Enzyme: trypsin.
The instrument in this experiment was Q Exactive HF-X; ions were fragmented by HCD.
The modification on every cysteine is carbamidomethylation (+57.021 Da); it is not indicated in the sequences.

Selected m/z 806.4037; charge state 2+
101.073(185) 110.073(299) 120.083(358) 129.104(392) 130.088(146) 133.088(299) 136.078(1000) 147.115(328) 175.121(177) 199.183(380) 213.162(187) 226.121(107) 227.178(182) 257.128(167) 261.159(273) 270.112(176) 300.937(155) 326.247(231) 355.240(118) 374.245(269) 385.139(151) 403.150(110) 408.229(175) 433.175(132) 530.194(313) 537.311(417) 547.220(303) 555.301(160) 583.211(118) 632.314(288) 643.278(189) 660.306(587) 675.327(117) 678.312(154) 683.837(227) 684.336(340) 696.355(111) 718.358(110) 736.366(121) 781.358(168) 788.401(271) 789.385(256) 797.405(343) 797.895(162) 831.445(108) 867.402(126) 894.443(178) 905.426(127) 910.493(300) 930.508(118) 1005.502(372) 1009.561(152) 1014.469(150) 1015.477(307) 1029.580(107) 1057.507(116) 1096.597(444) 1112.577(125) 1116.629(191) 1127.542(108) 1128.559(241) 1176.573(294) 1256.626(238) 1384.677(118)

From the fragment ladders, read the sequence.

Precursor at m/z 806.4037 and 2+, hence neutral mass 1610.793 Da.

y series, C-terminal residue first, counted from water plus a proton (19.018):
y1 147.115: +128.097 = K
y2 261.159: +114.044 = N
y3 408.229: +147.070 = F
y4 555.301: +147.072 = F
y5 718.358: +163.057 = Y
y6 831.445: +113.087 = L/I
y7 930.508: +99.063 = V
y8 1029.580: +99.072 = V
y9 1116.629: +87.049 = S
Step from the last y ion to MH+: 495.17 = an open gap

b ions read from the N-terminal end; the starting point is a proton (1.007):
b? 583.211: +582.204 = an open gap
b? 781.358: +198.147 = a mass that would fit V + V
b? 894.443: +113.085 = L/I
b? 1057.507: +163.064 = Y

The steps fix <495.17>SVVLYFFNK, where a mass stands for residues that they leave open. I and L are not distinguished.

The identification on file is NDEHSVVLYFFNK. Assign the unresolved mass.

495.17 = NDEH (calculated 495.171)
Total: 1610.773 Da calculated, 1610.793 Da from the precursor.

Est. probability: 99%
Peak identities:
147.115: y1
261.159: y2
408.229: y3
555.301: y4
718.358: y5
831.445: y6
930.508: y7
1029.580: y8
1116.629: y9
583.211: b5
781.358: b7
894.443: b8
1057.507: b9
129.104: y1-H2O
130.088: y1-NH3
797.405: parent-H2O++
797.895: parent-NH3++
110.073: H immonium
120.083: F immonium
136.078: Y immonium
Looks chimeric with: LIQQLFMNHYFR (2+), giving y1 175.121, b2 227.178, b3 355.240, y5 736.366, y6 867.402, y7 1014.469